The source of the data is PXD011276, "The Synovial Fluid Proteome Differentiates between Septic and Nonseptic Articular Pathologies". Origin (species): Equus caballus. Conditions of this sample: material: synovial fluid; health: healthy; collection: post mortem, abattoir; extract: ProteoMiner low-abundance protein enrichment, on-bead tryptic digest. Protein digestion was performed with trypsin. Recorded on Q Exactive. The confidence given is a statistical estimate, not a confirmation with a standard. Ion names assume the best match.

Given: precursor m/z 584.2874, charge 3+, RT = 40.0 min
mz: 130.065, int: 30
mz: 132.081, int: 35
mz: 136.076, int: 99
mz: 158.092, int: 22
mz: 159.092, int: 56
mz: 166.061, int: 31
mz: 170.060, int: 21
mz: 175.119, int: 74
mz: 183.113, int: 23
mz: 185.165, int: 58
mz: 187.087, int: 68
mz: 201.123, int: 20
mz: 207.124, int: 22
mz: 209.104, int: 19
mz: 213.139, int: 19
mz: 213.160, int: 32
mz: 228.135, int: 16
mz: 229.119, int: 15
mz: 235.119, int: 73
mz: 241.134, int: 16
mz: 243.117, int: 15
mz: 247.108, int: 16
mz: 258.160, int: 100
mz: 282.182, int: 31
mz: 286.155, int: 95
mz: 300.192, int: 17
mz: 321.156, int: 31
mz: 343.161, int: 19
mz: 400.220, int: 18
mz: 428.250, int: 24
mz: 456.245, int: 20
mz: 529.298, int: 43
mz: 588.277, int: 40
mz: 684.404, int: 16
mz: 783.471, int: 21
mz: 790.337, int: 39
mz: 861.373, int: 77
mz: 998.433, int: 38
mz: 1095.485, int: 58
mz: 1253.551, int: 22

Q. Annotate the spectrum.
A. 175.119 y1 +R, 588.277 y4 +SYY, 790.337 y6 +SD, 861.373 y7 +A, 998.433 y8 +H, 1095.485 y9 +P, 1253.551 y11 +SA, 286.155 b2 +VW, 158.092 y1-NH3, 321.156 y2-NH3, 258.160 a2, 183.113 internal-IS-H2O, 185.165 internal-VI-CO, 201.123 internal-IS, 207.124 internal-PH-CO, 209.104 internal-HA, 213.160 internal-VI, 235.119 internal-PH, 282.182 internal-VIS-H2O, 300.192 internal-VIS, 136.076 immonium Y, 159.092 immonium W

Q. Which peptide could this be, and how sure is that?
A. VWVISAPHASDSYYR, good